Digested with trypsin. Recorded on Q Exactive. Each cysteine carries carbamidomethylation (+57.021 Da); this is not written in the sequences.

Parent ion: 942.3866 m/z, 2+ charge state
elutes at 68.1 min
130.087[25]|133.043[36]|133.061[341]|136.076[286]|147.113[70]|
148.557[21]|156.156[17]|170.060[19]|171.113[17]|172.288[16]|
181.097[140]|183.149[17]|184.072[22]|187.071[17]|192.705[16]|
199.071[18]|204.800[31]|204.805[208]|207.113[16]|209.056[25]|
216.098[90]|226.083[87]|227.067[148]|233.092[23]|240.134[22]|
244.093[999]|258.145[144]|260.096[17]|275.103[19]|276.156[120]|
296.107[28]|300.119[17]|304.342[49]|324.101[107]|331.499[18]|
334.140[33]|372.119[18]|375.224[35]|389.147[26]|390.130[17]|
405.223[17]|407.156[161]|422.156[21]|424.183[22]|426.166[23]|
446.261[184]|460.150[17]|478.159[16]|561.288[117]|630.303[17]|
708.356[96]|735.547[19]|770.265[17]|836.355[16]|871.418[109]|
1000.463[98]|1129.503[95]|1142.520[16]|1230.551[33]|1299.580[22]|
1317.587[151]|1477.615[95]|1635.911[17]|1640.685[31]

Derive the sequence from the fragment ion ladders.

With a charge of 2+, the precursor at m/z 942.3866 amounts to 1882.759 Da as a neutral molecule.

Starting from water plus a proton (19.018), the y series reads from the C-terminus:
y1 147.113: +128.095 = K
y2 276.156: +129.043 = E
y3 375.224: +99.068 = V
y4 446.261: +71.037 = A
y5 561.288: +115.027 = D
y6 708.356: +147.068 = F
y7 871.418: +163.062 = Y
y8 1000.463: +129.045 = E
y9 1129.503: +129.040 = E
y10 1230.551: +101.048 = T
y11 1317.587: +87.036 = S
y12 1477.615: +160.028 = C(+57.02)
y13 1640.685: +163.070 = Y
From: last y ion; to: whole peptide (MH+); difference: 243.08 = a gap that could be D + Q, or E + N, or G + W

b ions in order from the N-terminus, measured from a proton (1.007):
b2 244.093: +243.086 = a gap that could be D + Q, or E + N, or G + W
b3 407.156: +163.063 = Y

What the steps support is {243.086}YCSTEEYFDAVEK; they leave the rest open.

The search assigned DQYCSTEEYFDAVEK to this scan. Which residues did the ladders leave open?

243.086 Da is DQ, whose residues add up to 243.086.
The whole peptide comes to 1882.757 Da, against 1882.759 measured.

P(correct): 99%
Annotation:
  147.11 y(1)
  276.16 y(2)
  375.22 y(3)
  446.26 y(4)
  561.29 y(5)
  708.36 y(6)
  871.42 y(7)
  1000.46 y(8)
  1129.50 y(9)
  1230.55 y(10)
  1317.59 y(11)
  1477.62 y(12)
  1640.69 y(13)
  244.09 b(2)
  407.16 b(3)
  130.09 y(1)-NH3
  258.15 y(2)-H2O
  1299.58 y(11)-H2O
  226.08 b(2)-H2O
  227.07 b(2)-NH3
  389.15 b(3)-H2O
  390.13 b(3)-NH3
  216.10 a(2)
  171.11 internal-AV
  187.07 internal-DA
  296.11 internal-YC-CO
  324.10 internal-YC
  334.14 internal-FDA
  422.16 internal-EEY
  426.17 internal-YFD
  478.16 internal-CSTE
  133.04 immonium C(cam)
  136.08 immonium Y